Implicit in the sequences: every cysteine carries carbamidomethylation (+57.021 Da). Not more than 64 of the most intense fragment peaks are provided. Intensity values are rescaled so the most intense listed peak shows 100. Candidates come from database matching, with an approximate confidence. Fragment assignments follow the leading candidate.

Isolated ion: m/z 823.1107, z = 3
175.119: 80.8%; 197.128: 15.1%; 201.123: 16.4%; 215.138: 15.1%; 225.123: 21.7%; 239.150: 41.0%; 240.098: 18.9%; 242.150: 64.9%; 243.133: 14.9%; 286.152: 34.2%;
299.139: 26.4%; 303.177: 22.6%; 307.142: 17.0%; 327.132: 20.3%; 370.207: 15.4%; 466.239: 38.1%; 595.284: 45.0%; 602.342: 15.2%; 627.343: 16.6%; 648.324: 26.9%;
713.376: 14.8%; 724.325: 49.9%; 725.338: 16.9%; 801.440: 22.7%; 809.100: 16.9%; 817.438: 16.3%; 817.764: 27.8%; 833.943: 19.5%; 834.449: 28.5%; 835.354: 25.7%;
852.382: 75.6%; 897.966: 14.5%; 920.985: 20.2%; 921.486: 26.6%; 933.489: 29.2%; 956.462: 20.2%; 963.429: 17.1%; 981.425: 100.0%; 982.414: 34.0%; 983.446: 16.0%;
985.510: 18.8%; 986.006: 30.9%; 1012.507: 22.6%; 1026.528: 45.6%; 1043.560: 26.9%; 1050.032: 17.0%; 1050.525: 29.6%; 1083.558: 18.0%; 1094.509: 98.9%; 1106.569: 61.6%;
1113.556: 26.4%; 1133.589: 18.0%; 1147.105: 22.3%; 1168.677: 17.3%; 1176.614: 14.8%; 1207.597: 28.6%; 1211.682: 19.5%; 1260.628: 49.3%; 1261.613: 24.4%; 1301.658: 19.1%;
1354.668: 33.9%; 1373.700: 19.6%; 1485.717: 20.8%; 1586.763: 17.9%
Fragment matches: 175.119 (y1), 303.177 (y2), 602.342 (y4), 801.440 (y6), 1043.560 (y8), 1301.658 (y10), 920.985 (y15++), 985.510 (y16++), 1050.032 (y17++), 1106.569 (y18++), 627.343 (b5), 833.943 (b14++), 897.966 (b15++), 933.489 (b16++), 1026.528 (b17++), 1147.105 (b19++), 286.152 (y2-NH3), 239.150 (b2-NH3), 817.438 (precursor-NH3+++), 834.449 (b14++ 13C), 921.486 (y15++ 13C), 986.006 (y16++ 13C), 1050.525 (y17++ 13C)
Proposed peptide: VRLEELAQAREELEQAWIQR, probability 99%
Chemical formula: C107H175N33O34
Explained intensity: 35%
Bonds covered: 12 of 19
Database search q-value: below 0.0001
Probably mixed in: LQQLFNHTMFILEQEEYQR, 3+, precursor 823.07. Ions: 242.150 (b2), 370.207 (b3), 466.239 (y3), 595.284 (y4), 724.325 (y5), 852.382 (y6), 981.425 (y7), 1094.509 (y8), 1113.556 (b9), 1207.597 (y9), 1354.668 (y10), 1373.700 (b11)

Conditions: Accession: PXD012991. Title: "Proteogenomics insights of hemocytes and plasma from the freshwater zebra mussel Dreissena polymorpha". Sample source (organism): Dreissena polymorpha. Digestion was done with trypsin. MS instrument: Q Exactive.